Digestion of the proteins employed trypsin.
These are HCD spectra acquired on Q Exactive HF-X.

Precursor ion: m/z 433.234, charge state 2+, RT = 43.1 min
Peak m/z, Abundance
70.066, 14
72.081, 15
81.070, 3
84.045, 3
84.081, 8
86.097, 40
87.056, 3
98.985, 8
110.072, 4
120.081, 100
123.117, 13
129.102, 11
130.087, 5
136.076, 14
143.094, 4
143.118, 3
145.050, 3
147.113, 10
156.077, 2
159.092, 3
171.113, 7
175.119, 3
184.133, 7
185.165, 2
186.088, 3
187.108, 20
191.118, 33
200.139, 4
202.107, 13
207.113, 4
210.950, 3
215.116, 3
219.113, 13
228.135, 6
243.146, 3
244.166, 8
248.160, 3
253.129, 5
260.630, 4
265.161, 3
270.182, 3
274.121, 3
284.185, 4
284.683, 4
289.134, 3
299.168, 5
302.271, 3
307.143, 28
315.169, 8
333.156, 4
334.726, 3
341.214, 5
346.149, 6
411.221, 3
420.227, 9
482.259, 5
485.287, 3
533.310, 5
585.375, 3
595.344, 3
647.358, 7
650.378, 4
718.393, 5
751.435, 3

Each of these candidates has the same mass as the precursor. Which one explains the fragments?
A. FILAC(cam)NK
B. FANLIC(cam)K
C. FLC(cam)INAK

Answer: B

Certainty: near certain, 99%
Labelled peaks: 84.081: immonium K-NH3 | 86.097: immonium L/I | 87.056: immonium N | 120.081: immonium F | 129.102: y1-H2O | 130.087: y1-NH3 | 147.113: y1 | 186.088: int(AN) | 191.118: a2 | 200.139: int(NL-CO) | 219.113: b2 | 228.135: int(NL) | 274.121: int(IC(cam)) | 289.134: y2-H2O | 307.143: y2 | 333.156: b3 | 420.227: y3 | 533.310: y4 | 647.358: y5 | 718.393: y6
Apparently also in the isolation window: LGVIAYTK (2+), giving 171.113: b2 | 248.160: y2 | 270.182: b3 | 411.221: y3 | 482.259: y4 | 595.344: y5 | 751.435: y7